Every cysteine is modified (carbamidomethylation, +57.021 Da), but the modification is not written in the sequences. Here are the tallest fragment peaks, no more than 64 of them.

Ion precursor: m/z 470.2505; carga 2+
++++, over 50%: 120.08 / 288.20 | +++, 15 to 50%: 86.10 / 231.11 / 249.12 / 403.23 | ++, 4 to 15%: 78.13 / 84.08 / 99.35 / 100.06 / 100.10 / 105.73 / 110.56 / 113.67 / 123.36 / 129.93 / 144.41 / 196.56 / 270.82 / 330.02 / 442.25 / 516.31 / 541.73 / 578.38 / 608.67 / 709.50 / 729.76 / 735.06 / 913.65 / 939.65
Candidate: EFFIDLR
Posterior probability: 95%
Competing matches: none
Mods: none; Molecular formula: C45H66N10O12; Calculated mass: 938.4862 Da; Share of listed intensity explained: 55%; Bond coverage: 3 of 6; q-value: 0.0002; Neutral mass: 938.486 Da; Residues the ladder does not order: E1-F3, L6-R7
Ion assignments: 288.20: y2, 403.23: y3, 516.31: y4, 249.12: a2, 86.10: imm L/I, 120.08: imm F

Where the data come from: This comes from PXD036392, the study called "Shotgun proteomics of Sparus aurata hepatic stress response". Organism(s): Sparus aurata. Liver proteins extracted in urea/thiourea/CHAPS, cleaned up, SP3 digestion with Trypsin/LysC; 500 ng peptides on nanoLC (50 cm C18 EASY-Spray) coupled to Q Exactive, positive-mode DDA top-10 HCD, label-free. Experimental condition: material: liver; trial: overcrowding; time: 54 days. The peptides result from digestion with trypsin. These spectra were measured on Q Exactive.